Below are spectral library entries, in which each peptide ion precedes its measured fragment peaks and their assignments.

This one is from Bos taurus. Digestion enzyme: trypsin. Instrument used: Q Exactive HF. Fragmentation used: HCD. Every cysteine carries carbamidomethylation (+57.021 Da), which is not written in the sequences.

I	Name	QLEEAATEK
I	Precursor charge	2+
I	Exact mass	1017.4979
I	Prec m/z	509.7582
#mz,I,Annotation
110.071,100,
112.086,12,
115.086,12,
120.080,31,
129.102,54,y1-H2O
130.086,26,y1-NH3
136.074,15,
141.102,39,
147.113,55,y1
155.080,17,
156.075,9,
158.092,12,
159.076,11,
169.097,53,
169.133,9,
173.128,66,
175.070,10,
175.119,84,
187.144,10,
196.145,18,
197.103,35,
197.128,55,
201.123,18,
212.102,9,
214.131,18,
214.156,24,a2
215.139,12,
217.083,9,
224.140,11,b2-H2O
225.125,17,b2-NH3
226.120,14,
226.155,15,
231.098,8,
238.119,18,
239.116,12,
240.136,28,
241.083,16,
243.135,9,
246.156,63,
256.129,37,
258.145,26,y2-H2O
259.093,11,
267.109,18,
272.173,38,
276.155,14,y2
284.171,18,
303.214,30,
309.153,21,
323.628,10,
354.164,11,b3-NH3
362.179,9,
377.201,32,y3
381.188,18,
382.649,9,
402.687,13,
418.194,11,
444.221,23,
445.222,70,
448.238,21,y4
475.258,10,
481.249,8,
482.281,11,
500.255,9,
500.748,49,p-H2O²⁺
501.243,26,p-NH3²⁺
517.301,10,
519.279,29,y5
523.299,39,
540.745,9,
545.280,14,
553.257,11,b5-H2O
564.814,32,
569.252,16,
588.307,21,
624.295,14,b6-H2O
637.282,8,
646.344,19,
648.315,21,y6
649.306,9,
689.352,29,
690.340,9,
691.388,58,
701.353,21,
702.362,34,
707.320,14,
710.387,9,
741.335,9,
759.347,15,y7-H2O
761.375,55,
762.391,22,
777.358,42,y7
804.362,34,
816.382,11,
817.385,21,
834.383,9,
849.455,29,
862.405,10,
880.419,10,
881.379,11,
920.483,18,
END
Confidence in the match: 0.99

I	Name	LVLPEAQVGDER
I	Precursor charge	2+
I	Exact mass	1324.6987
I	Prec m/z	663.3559
#mz,I,Annotation
110.071,32,
111.166,5,
112.112,7,
120.081,13,
129.102,22,
130.085,6,
136.076,16,
147.113,23,
158.093,7,y1-NH3
159.092,7,
173.129,4,
175.119,42,y1
183.114,5,
183.149,25,
185.093,5,
185.130,7,
185.164,64,a2
196.146,6,
197.130,9,
199.108,14,
199.144,11,
199.182,5,
200.103,4,
200.142,9,
201.126,10,
209.127,12,
211.144,10,
213.090,8,
213.160,68,b2
214.158,12,
218.153,7,
226.123,5,
227.102,19,
227.137,11,
227.494,5,
228.137,13,
229.122,7,
232.143,5,
233.168,4,
242.120,4,
242.149,20,
243.157,5,
244.169,6,
248.165,4,
261.158,11,
288.203,85,
294.184,5,
298.140,9,internal PEA
304.162,37,y2
327.129,5,
341.219,5,
343.210,4,
353.186,9,
376.190,9,
386.205,5,
426.202,8,
435.277,5,
476.211,11,y4
489.271,9,
500.736,39,y9²⁺
501.749,5,
557.286,9,y10²⁺
567.274,5,
575.275,14,y5
598.838,8,
643.336,7,
644.324,5,
646.359,11,
654.362,4,
654.854,6,
659.380,6,
676.339,7,
697.329,7,
703.332,10,y6
743.425,6,
744.421,7,
752.370,4,
774.374,40,y7
789.431,10,
839.397,11,
856.504,8,
857.503,14,
890.434,4,
903.417,22,y8
938.525,5,
940.489,7,
956.578,9,
984.519,5,
985.539,7,
1000.465,100,y9
1038.529,5,
1039.562,6,
1065.568,4,
1083.622,7,
1084.614,23,
1085.632,6,
1101.496,10,
1113.553,17,y10
1114.573,9,
1117.554,5,
END
Confidence in the match: 0.99